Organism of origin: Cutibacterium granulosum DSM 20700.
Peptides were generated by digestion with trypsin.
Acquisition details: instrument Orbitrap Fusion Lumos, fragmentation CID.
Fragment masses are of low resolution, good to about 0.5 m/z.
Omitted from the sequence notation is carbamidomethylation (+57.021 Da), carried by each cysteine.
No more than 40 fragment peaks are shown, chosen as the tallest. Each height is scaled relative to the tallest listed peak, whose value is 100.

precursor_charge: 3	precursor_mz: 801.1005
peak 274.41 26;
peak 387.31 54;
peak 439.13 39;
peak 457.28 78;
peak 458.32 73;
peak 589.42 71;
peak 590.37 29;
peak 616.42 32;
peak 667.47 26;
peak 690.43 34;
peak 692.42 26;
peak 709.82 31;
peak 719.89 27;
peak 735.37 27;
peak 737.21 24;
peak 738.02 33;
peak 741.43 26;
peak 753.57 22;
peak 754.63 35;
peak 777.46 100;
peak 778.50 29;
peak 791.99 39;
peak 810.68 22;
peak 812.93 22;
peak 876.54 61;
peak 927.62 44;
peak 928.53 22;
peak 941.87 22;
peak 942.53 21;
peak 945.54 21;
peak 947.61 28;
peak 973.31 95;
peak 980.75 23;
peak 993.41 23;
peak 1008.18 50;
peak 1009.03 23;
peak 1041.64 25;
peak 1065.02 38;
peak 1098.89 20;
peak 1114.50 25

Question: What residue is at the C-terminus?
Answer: Arginine (R)

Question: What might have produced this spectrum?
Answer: AGGVTAPIFLGPNATSAVSTMALVR, probability 99%

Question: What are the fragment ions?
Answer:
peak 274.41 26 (y2);
peak 387.31 54 (y3);
peak 439.13 39 (?);
peak 457.28 78 (b6);
peak 458.32 73 (y4);
peak 589.42 71 (y5);
peak 590.37 29 (y5 isotope);
peak 616.42 32 (?);
peak 667.47 26 (b8);
peak 690.43 34 (y6);
peak 692.42 26 (?);
peak 709.82 31 (y14(2+));
peak 719.89 27 (?);
peak 735.37 27 (?);
peak 737.21 24 (?);
peak 738.02 33 (y15(2+));
peak 741.43 26 (?);
peak 753.57 22 (?);
peak 754.63 35 (b17-H2O(2+));
peak 777.46 100 (y7);
peak 778.50 29 (y7 isotope);
peak 791.99 39 (?);
peak 810.68 22 (?);
peak 812.93 22 (b18(2+));
peak 876.54 61 (y8);
peak 927.62 44 (b10);
peak 928.53 22 (b10 isotope);
peak 941.87 22 (?);
peak 942.53 21 (?);
peak 945.54 21 (?);
peak 947.61 28 (y9);
peak 973.31 95 (y19(2+));
peak 980.75 23 (?);
peak 993.41 23 (?);
peak 1008.18 50 (b22(2+));
peak 1009.03 23 (?);
peak 1041.64 25 (?);
peak 1065.02 38 (b23(2+));
peak 1098.89 20 (?);
peak 1114.50 25 (b24(2+))

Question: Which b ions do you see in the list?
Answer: b6, b8, b10, b18, b22, b23 and b24.

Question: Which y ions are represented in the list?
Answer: y2, y3, y4, y5, y6, y7, y8, y9, y14, y15 and y19.

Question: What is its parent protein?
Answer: Periplasmic binding protein/LacI sugar binding domain-containing protein (H641_09753, U1F7Q0), residues 262 to 286 (shared; other genes: 1).